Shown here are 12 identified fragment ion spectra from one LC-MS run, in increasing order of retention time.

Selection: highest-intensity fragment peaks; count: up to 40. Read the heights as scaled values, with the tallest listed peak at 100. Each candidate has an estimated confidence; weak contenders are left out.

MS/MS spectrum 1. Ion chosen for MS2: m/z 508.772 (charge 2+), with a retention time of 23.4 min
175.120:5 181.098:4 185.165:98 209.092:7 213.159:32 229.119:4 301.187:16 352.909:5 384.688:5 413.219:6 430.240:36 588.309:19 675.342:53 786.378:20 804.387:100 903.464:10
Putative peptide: LVESGTPASR
Est. probability: 99%
Peak annotations: 175.12 y(1), 185.17 a(2), 213.16 b(2), 229.12 internal VE, 413.22 y(4)-NH3, 430.24 y(4), 588.31 y(6), 675.34 y(7), 786.38 y(8)-H2O, 804.39 y(8), 903.46 y(9)

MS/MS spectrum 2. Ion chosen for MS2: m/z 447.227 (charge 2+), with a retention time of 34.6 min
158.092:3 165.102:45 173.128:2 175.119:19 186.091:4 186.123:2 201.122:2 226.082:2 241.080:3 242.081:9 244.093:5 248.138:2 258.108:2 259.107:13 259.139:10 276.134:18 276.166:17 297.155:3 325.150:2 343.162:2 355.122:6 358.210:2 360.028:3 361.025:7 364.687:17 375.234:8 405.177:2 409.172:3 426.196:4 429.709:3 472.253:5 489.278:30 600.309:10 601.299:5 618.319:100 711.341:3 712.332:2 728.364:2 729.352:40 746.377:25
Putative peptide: FQENVTR
Est. probability: 99%
Peak annotations: 158.09 y(1)-NH3, 173.13 internal VT-CO, 175.12 y(1), 201.12 internal VT, 226.08 internal EN-H2O, 244.09 internal EN, 248.14 a(2), 258.11 internal QE, 259.11 b(2)-NH3, 259.14 y(2)-NH3, 276.13 b(2), 276.17 y(2), 325.15 internal ENV-H2O, 343.16 internal ENV, 358.21 y(3)-NH3, 364.69 y(6)-H2O 2+, 375.23 y(3), 405.18 b(3), 472.25 y(4)-NH3, 489.28 y(4), 600.31 y(5)-H2O, 618.32 y(5), 728.36 y(6)-H2O, 729.35 y(6)-NH3, 746.38 y(6)

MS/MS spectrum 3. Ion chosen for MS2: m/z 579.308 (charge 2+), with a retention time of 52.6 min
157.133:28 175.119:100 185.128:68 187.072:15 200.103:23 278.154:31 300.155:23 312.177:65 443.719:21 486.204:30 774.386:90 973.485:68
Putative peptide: IAAQGYEIHR
Est. probability: 90%
Peak annotations: 157.13 a(2), 175.12 y(1), 185.13 b(2), 200.10 internal AQ, 312.18 y(2), 774.39 y(6), 973.49 y(8)

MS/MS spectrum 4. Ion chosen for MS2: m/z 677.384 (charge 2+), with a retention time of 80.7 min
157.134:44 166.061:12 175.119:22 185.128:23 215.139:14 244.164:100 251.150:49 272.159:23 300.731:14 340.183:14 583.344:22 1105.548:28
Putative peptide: AISLEEKPLEPK
Est. probability: 90%
Peak annotations: 157.13 a(2), 185.13 b(2), 244.16 y(2), 272.16 b(3), 583.34 y(5)

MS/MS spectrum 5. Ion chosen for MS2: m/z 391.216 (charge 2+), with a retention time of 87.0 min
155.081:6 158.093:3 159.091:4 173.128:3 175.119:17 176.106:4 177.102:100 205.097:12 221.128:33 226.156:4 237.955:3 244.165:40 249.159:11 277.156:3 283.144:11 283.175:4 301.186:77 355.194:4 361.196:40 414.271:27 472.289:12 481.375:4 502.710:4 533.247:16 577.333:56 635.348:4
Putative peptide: GFYLGPK
Est. probability: 99%
Peak annotations: 155.08 internal GP, 177.10 a(2), 205.10 b(2), 226.16 y(2)-H2O, 244.17 y(2), 249.16 internal YL-CO, 277.16 internal YL, 283.18 y(3)-H2O, 301.19 y(3), 414.27 y(4), 577.33 y(5)

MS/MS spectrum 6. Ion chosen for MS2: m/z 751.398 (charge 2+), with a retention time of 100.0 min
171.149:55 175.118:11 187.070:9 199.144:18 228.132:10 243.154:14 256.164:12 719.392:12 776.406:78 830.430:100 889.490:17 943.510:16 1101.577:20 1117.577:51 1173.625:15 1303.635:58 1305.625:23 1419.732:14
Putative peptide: VVGEGGNLGMTQLAR
Est. probability: 90%
Peak annotations: 171.15 a(2), 175.12 y(1), 187.07 internal GE, 199.14 b(2), 228.13 internal NL, 256.16 b(3), 719.39 y(6), 776.41 y(7), 889.49 y(8), 1117.58 y(11), 1303.64 y(13)

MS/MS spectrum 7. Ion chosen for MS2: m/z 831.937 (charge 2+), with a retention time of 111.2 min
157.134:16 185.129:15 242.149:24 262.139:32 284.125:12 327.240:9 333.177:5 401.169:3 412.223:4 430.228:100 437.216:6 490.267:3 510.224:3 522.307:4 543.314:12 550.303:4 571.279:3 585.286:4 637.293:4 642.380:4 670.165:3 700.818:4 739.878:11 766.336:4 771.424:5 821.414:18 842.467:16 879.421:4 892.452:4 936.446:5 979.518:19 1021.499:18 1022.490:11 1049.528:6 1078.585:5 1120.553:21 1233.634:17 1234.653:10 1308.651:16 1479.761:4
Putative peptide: ALGIDDVHAEVLPADK
Est. probability: 99%
Peak annotations: 157.13 a(2), 185.13 b(2), 242.15 b(3), 262.14 y(2), 284.13 internal PAD, 333.18 y(3), 401.17 internal GIDD, 412.22 y(4)-H2O, 430.23 y(4), 437.22 internal VHAE, 490.27 y(9) 2+, 543.31 y(5), 585.29 b(6), 642.38 y(6), 739.88 y(14) 2+, 771.42 y(7), 821.41 b(8), 842.47 y(8), 892.45 b(9), 979.52 y(9), 1021.50 b(10), 1078.59 y(10), 1120.55 b(11), 1233.63 b(12), 1308.65 y(12)

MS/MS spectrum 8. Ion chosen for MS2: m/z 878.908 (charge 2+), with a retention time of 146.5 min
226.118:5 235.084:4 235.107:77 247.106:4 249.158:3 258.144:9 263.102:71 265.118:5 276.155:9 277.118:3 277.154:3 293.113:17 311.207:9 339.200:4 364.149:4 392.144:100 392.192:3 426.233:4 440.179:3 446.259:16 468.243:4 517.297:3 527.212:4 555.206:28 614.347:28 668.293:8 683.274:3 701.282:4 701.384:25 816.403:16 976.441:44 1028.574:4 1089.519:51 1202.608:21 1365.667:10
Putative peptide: DFEYIIC[+57.0215]DSPAGIEK
Est. probability: 99%
Peak annotations: 226.12 internal PAG, 235.11 a(2), 249.16 internal YI-CO, 258.14 y(2)-H2O, 263.10 b(2), 265.12 internal EY-CO, 276.16 y(2), 277.12 internal FE, 277.15 internal YI, 293.11 internal EY, 339.20 internal PAGI, 364.15 a(3), 392.14 b(3), 440.18 internal FEY, 446.26 y(4), 468.24 internal PAGIE, 517.30 y(5), 527.21 a(4), 555.21 b(4), 614.35 y(6), 668.29 b(5), 701.38 y(7), 816.40 y(8), 976.44 y(9), 1089.52 y(10), 1202.61 y(11), 1365.67 y(12)

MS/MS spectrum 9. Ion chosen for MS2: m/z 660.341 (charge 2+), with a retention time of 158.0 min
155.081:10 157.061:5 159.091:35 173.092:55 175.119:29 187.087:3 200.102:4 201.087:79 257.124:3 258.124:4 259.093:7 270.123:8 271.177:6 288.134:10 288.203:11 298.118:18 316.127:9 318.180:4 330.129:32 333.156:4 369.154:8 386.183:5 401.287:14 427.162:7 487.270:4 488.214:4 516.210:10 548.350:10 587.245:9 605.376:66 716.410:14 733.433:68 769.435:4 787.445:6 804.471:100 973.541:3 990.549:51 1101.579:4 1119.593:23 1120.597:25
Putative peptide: AEEWAQGFLLR
Est. probability: 98%
Peak annotations: 159.09 W immonium, 173.09 a(2), 175.12 y(1), 200.10 internal AQ, 201.09 b(2), 257.12 internal AQG, 258.12 internal WA, 259.09 internal EE, 271.18 y(2)-NH3, 288.13 internal EW-CO, 288.20 y(2), 298.12 internal EW-H2O, 316.13 internal EW, 318.18 internal GFL, 330.13 b(3), 333.16 internal QGF, 386.18 internal WAQ, 401.29 y(3), 487.27 y(8)-NH3 2+, 488.21 a(4), 516.21 b(4), 548.35 y(4), 587.25 b(5), 605.38 y(5), 716.41 y(6)-NH3, 733.43 y(6), 787.45 y(7)-NH3, 804.47 y(7), 990.55 y(8), 1101.58 y(9)-H2O, 1119.59 y(9), 1120.60 y(9) M+1

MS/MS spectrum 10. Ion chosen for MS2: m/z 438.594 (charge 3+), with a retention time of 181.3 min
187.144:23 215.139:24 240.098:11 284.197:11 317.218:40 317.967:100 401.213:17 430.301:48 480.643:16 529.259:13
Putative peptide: TLEQGLELLGLK
Est. probability: 90%
Peak annotations: 187.14 a(2), 215.14 b(2), 284.20 internal LLG, 317.22 y(3), 430.30 y(4), 529.26 b(5)

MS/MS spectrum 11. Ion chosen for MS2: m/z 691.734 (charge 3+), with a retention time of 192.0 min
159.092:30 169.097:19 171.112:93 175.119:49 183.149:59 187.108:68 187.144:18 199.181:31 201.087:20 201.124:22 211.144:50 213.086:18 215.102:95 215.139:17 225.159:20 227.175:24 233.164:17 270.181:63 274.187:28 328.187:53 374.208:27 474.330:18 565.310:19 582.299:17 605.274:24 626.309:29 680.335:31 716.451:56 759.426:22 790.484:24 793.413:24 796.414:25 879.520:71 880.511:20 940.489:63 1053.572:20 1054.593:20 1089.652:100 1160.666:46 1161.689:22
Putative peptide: VAVISNETVAPLYLETLLK
Est. probability: 90%
Peak annotations: 171.11 b(2), 187.14 y(3) 2+, 270.18 b(3), 374.21 internal PLY, 474.33 y(4), 716.45 y(6), 796.41 b(8)-H2O, 879.52 y(7), 1089.65 y(9)

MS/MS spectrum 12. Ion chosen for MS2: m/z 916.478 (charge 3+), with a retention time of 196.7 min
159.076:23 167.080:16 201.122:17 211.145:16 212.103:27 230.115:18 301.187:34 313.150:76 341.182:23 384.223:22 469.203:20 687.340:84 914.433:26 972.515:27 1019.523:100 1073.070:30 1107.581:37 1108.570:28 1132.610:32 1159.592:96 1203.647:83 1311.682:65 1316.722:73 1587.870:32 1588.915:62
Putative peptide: ASATVSSAEADAVSALIALGFKPQEASR
Est. probability: 90%
Peak annotations: 159.08 b(2), 201.12 internal TV, 212.10 b(3)-H2O, 230.12 b(3), 313.15 b(4)-H2O, 687.34 y(6), 972.52 y(19) 2+, 1019.52 y(9), 1107.58 y(22)-NH3 2+, 1132.61 y(10), 1159.59 y(23) 2+, 1203.65 y(11), 1316.72 y(12), 1587.87 y(15)

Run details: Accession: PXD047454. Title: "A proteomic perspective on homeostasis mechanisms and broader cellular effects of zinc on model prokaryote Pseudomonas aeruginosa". The sample material stems from Pseudomonas aeruginosa PAO1. Experimental condition: material: cells; medium: M9 minimal medium; time: 16 h (mid-log phase). Proteolysis was carried out with trypsin. The experiment used Q Exactive as its mass spectrometer.